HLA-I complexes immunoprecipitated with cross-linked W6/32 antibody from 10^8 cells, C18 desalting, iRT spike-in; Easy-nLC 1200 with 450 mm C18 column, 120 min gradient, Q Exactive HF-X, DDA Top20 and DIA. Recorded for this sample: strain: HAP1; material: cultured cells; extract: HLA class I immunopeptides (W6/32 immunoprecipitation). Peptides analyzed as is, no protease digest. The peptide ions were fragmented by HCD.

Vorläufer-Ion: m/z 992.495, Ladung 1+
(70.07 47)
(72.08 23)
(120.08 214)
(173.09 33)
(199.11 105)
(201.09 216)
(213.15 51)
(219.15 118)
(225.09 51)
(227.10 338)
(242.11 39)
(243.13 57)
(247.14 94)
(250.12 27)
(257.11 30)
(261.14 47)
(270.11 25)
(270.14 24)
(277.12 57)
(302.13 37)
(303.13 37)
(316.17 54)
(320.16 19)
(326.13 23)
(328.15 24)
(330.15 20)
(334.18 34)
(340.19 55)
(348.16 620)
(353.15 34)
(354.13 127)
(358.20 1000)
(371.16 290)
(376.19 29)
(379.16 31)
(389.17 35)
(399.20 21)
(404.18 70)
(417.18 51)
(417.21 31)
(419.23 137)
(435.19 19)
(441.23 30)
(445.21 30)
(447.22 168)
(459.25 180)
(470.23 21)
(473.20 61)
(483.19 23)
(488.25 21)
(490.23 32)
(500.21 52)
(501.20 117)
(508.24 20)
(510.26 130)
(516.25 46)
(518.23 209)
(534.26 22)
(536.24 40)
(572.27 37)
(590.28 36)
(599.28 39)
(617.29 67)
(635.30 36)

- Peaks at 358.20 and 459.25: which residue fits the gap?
  Taking the difference yields 101.05, in agreement with threonine (T), residue mass 101.05.

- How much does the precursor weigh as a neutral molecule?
  Multiplying (m/z − 1.00728) by 1 gives a neutral mass of 991.488 Da.

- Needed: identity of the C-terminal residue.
  Leucine or isoleucine, symbol L/I.

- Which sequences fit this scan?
  AEFVSTPEL
Confidence: 99%
Close rivals: none found

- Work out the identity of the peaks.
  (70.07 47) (P immonium)
(72.08 23) (V immonium)
(120.08 214) (F immonium)
(173.09 33) (a2)
(199.11 105) (int. TP)
(201.09 216) (b2)
(213.15 51) (none)
(219.15 118) (int. FV-CO)
(225.09 51) (none)
(227.10 338) (int. PE)
(242.11 39) (none)
(243.13 57) (y2-H2O)
(247.14 94) (int. FV)
(250.12 27) (none)
(257.11 30) (none)
(261.14 47) (y2)
(270.11 25) (none)
(270.14 24) (none)
(277.12 57) (int. EF)
(302.13 37) (none)
(303.13 37) (none)
(316.17 54) (int. FVS-H2O)
(320.16 19) (a3)
(326.13 23) (none)
(328.15 24) (int. TPE)
(330.15 20) (none)
(334.18 34) (int. FVS)
(340.19 55) (y3-H2O)
(348.16 620) (b3)
(353.15 34) (none)
(354.13 127) (none)
(358.20 1000) (y3)
(371.16 290) (none)
(376.19 29) (int. EFV)
(379.16 31) (none)
(389.17 35) (none)
(399.20 21) (none)
(404.18 70) (none)
(417.18 51) (none)
(417.21 31) (none)
(419.23 137) (a4)
(435.19 19) (none)
(441.23 30) (y4-H2O)
(445.21 30) (none)
(447.22 168) (b4)
(459.25 180) (y4)
(470.23 21) (none)
(473.20 61) (none)
(483.19 23) (none)
(488.25 21) (none)
(490.23 32) (none)
(500.21 52) (none)
(501.20 117) (none)
(508.24 20) (none)
(510.26 130) (none)
(516.25 46) (b5-H2O)
(518.23 209) (none)
(534.26 22) (b5)
(536.24 40) (none)
(572.27 37) (none)
(590.28 36) (none)
(599.28 39) (none)
(617.29 67) (b6-H2O)
(635.30 36) (b6)

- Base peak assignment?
  m/z 358.20 is due to y3, that is, the last 3 residues (PEL), charge 1+.

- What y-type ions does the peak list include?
  y2, y3 and y4.

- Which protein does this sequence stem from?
  Glyoxylate reductase/hydroxypyruvate reductase (GRHPR, Q9UBQ7), residues 197 to 205.